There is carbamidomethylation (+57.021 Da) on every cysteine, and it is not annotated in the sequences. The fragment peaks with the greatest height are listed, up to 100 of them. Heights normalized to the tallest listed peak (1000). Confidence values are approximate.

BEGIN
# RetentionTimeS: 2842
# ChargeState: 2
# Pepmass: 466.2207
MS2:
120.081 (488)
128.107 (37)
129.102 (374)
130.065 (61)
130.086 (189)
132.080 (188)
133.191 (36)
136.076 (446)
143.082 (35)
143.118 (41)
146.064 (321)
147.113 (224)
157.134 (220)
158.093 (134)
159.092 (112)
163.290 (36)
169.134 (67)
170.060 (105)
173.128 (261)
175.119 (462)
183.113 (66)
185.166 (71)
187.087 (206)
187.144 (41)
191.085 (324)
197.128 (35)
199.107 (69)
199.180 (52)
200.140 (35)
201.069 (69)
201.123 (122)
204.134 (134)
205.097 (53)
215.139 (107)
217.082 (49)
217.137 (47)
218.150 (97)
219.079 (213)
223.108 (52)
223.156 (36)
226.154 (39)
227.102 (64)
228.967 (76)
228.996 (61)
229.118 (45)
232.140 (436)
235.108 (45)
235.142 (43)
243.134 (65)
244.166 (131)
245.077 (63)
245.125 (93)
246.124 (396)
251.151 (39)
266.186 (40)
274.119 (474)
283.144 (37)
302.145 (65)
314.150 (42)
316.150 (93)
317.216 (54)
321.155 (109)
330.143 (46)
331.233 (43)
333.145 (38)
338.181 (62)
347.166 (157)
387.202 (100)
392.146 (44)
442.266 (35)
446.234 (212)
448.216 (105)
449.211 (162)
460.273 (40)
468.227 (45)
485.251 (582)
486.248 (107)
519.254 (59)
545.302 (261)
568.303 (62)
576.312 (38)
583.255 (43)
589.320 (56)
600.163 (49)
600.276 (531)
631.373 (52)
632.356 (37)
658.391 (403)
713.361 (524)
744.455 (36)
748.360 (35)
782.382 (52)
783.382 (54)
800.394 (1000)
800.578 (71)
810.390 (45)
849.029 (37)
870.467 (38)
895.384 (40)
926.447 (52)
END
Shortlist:
- MSLDFYR	99%
Mods: none; Calculated monoisotopic mass: 930.4269 Da; Precursor error: -0.1 ppm; Matched intensity: 38%; Backbone bonds with an ion: 6 of 6; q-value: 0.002
Ions assigned:
y1 175.119
y2 338.181
y3 485.251
y4 600.276
y5 713.361
y6 800.394
b2 219.079
y1-17 158.093
y2-17 321.155
y3-17 468.227
y4-17 583.255
y6-18 782.382
b2-18 201.069
b3-18 314.150
a2 191.085
int. SLD 316.150
immonium F 120.081
immonium Y 136.076

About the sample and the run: Sample details: organism: Metallosphaera javensis and Candidatus Micrarchaeota ARM-1; material: whole cells; treatment: co-culture with symbiont ARM-1. The peptides come from proteins digested with trypsin. Precursors were fragmented using HCD; instrument: Orbitrap Exploris 480.